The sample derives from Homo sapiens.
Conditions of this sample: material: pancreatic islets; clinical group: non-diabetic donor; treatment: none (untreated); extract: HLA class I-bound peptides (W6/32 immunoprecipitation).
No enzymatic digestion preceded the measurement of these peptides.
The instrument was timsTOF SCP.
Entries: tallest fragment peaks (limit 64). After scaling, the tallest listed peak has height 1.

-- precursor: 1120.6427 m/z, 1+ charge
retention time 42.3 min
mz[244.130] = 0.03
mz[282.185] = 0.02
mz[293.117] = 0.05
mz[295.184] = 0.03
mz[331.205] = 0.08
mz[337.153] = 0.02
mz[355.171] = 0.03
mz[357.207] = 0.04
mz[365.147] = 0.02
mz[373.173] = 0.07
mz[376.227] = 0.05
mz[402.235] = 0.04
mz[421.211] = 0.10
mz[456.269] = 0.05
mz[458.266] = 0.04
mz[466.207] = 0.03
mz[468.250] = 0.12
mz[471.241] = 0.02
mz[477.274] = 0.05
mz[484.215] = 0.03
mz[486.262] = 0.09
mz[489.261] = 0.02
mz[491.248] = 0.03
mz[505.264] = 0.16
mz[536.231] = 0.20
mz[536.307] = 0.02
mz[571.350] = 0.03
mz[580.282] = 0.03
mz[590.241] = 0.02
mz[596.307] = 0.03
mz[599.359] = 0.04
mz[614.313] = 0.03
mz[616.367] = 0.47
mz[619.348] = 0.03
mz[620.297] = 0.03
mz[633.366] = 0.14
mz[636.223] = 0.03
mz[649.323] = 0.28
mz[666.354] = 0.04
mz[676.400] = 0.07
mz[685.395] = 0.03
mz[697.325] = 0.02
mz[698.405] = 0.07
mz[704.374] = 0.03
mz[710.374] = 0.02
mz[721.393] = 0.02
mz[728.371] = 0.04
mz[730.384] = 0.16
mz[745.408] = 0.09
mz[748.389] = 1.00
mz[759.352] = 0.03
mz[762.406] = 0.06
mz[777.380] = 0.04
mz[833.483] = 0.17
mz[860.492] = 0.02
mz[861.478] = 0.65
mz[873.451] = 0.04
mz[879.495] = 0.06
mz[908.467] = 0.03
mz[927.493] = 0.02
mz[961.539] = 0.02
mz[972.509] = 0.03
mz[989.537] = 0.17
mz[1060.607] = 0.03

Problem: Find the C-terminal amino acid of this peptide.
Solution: Leucine or isoleucine (L/I)

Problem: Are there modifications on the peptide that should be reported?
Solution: No, none.

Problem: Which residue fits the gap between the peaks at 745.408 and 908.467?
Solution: gap=163.059; residue=tyrosine (Y); residue mass=163.063

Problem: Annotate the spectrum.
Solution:
internal KD: 244.130
internal YE: 293.117
internal EKD: 373.173
b3: 376.227
internal YEK: 421.211
y4-NH3: 471.241
a4: 477.274
internal EKDI: 486.262
b4: 505.264
internal YEKD: 536.231
y5-NH3: 599.359
y5: 616.367
b5: 633.366
y6-NH3: 728.371
b6-H2O: 730.384
y6: 745.408
b6: 748.389
a7: 833.483
b7: 861.478
y7: 908.467
a8: 961.539
b8-NH3: 972.509
b8: 989.537

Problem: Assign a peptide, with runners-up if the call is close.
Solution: VLYEKDIQL
P(correct): 0.99
Alternative assignments: -

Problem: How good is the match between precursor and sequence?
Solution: m/z calculated: 1120.6249. Resulting error: +15.9 ppm.

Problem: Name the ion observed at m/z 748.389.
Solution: The m/z 748.389 peak is b6, meaning the first 6 residues (VLYEKD), charge 1+.

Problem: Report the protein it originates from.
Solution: AKT-interacting protein (AKTIP, Q9H8T0), residues 200 to 208.